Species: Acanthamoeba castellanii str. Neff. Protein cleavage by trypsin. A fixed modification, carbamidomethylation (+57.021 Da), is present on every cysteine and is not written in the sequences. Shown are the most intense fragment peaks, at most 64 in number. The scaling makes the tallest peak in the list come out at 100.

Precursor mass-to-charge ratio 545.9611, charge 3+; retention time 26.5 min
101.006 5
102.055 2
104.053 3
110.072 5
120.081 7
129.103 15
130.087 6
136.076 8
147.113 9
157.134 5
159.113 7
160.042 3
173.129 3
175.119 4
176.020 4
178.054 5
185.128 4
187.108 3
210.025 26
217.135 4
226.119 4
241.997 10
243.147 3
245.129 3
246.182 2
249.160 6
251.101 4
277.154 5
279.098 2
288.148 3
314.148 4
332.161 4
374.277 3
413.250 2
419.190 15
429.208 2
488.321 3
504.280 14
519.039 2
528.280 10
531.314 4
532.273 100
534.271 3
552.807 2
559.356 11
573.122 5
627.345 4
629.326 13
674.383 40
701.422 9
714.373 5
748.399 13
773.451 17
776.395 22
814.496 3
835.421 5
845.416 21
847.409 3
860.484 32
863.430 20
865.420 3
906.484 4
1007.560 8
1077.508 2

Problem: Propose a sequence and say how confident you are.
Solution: RMMLPFSVDANKVK (0.99)

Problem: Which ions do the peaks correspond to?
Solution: Imm-M 104.053 | Imm-F 120.081 | y1-18 129.103 | y1-17 130.087 | y1 147.113 | internal SV-28 159.113 | internal SV 187.108 | internal PF-28 217.135 | internal NK 243.147 | internal PF 245.129 | y2 246.182 | b2 288.148 | internal PFS-18 314.148 | internal PFS 332.161 | y3 374.277 | internal ANKV 413.250 | b3 419.190 | internal DANK 429.208 | y4 488.321 | y9^2+ 504.280 | b4 532.273 | y10^2+ 552.807 | y5 559.356 | b5 629.326 | y6 674.383 | a6 748.399 | y7 773.451 | b6 776.395 | b7-18 845.416 | y8 860.484 | b7 863.430 | y9 1007.560

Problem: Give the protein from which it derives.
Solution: Hsp20/alpha crystallin superfamily protein (ACA1_209250, L8GZP5), residues 336 to 349.

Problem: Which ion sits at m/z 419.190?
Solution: The annotation at m/z 419.190 is b3, which stands for the first 3 residues (RMM), charge 1+.